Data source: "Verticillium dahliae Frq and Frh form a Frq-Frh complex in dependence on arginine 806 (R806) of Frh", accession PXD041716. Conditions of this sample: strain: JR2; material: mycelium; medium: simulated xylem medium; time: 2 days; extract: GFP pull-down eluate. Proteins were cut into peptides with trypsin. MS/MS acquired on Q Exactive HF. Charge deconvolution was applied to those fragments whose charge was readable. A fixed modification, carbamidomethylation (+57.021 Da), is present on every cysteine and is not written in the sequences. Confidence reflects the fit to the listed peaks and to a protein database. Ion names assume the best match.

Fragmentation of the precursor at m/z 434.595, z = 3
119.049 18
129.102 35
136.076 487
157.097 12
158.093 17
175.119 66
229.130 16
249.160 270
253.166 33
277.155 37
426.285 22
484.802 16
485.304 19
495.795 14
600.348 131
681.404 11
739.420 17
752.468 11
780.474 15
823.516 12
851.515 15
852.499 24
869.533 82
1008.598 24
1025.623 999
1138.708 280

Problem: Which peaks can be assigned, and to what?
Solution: 175.119 y1 +R, 600.348 y6, 869.533 y8 +LR, 484.802 y9^2+ +V, 1025.623 y10 +G, 1138.708 y11 +L, 277.155 b2 +YL, 158.093 y1-NH3, 229.130 y2-NH3, 739.420 y7-NH3, 851.515 y8-H2O, 852.499 y8-NH3, 1008.598 y10-NH3, 249.160 a2, 129.102 GV-CO internal, 157.097 GV internal, 426.285 GVLR internal, 136.076 imm. Y, 485.304 y9^2+ iso1

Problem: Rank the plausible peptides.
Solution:
- YLGVLRPSAVAR (confidence 0.99)